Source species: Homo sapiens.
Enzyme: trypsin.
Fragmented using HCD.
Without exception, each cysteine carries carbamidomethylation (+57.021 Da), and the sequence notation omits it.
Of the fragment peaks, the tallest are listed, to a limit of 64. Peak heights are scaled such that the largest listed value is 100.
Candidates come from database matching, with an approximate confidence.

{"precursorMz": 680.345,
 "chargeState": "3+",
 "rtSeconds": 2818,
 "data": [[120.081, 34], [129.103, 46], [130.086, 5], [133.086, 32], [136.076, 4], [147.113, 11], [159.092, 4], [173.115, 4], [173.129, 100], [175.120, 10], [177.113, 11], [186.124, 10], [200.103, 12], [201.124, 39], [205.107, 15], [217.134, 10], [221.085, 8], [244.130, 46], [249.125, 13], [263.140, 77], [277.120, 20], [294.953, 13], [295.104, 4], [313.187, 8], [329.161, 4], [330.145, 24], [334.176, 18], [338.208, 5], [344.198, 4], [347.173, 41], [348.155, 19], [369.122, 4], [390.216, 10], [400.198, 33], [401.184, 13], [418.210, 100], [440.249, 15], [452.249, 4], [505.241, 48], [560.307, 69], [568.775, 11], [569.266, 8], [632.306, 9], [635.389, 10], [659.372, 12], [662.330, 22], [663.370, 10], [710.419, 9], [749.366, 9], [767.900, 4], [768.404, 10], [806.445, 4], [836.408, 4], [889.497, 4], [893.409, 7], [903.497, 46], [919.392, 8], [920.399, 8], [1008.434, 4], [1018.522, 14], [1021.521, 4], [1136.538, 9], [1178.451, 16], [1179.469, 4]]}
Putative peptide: KGFGDPFSGKDPFVPSSAAK
How sure: confident
Alternative assignments: none found
Monoisotopic mass: 2038.0160 Da
Bond coverage: 12 of 19
Protein: Epidermal growth factor receptor substrate 15-like 1 (EPS15L1, Q9UBC2)
Residues: 829-848
Order taken from the database: K1-G2, F3-G4, P6-F7, P15-A19
Labelled peaks:
mz,ion
120.08,Imm-F
129.10,y1-H2O+
130.09,y1-NH3+
147.11,y1+
186.12,b2+
201.12,y2-NH3+
344.20,int PFV
390.22,b4+
452.25,y9++
505.24,b5+
560.31,y6+
568.78,b11++
632.31,int PFSGKD
659.37,y7+
749.37,b7+
767.90,y15++
806.45,y8+
836.41,b8+
893.41,b9+
903.50,y9+
1018.52,y10+
1021.52,b10+
1136.54,b11+